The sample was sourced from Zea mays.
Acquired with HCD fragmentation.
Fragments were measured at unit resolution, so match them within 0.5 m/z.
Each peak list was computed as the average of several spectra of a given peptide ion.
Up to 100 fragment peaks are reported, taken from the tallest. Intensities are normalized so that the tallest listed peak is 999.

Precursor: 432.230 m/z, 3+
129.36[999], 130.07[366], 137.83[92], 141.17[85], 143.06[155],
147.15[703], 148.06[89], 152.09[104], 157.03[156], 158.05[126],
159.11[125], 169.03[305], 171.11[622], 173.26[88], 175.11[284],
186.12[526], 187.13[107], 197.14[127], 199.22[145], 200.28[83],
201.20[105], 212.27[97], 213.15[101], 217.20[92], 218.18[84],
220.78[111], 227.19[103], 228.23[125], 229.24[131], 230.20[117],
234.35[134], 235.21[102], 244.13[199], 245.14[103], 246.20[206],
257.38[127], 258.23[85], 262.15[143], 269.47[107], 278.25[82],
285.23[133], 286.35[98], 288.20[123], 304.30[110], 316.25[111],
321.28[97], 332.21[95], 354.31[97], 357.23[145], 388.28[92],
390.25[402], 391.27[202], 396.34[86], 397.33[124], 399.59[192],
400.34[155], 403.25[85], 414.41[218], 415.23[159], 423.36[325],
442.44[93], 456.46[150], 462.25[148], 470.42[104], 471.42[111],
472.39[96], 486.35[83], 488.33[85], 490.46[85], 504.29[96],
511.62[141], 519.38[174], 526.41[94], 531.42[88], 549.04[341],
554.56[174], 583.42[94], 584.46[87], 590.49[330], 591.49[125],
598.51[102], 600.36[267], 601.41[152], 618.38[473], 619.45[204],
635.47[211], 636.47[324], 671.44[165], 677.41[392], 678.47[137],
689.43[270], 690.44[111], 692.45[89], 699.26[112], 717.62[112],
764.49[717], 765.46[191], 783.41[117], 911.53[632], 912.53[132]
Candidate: VVGQFSSAESRK
Confidence: very strong, 99%
Theoretical neutral mass: 1293.6677 Da
Explained intensity: 35%
Bonds covered: 9 of 11
Explained peaks: 764.49 y7; 147.15 y1; 911.53 y8; 171.11 a2; 618.38 b6; 390.25 y3; 677.41 y6; 549.04 y10++; 590.49 y5; 619.45 b6 13C; 765.46 y7 13C; 519.38 y4; 456.46 y8++; 199.22 b2; 678.47 y6 13C; 285.23 y2-H2O; 912.53 y8 13C; 591.49 y5 13C; 228.23 a3; 598.51 y11++; 531.42 b5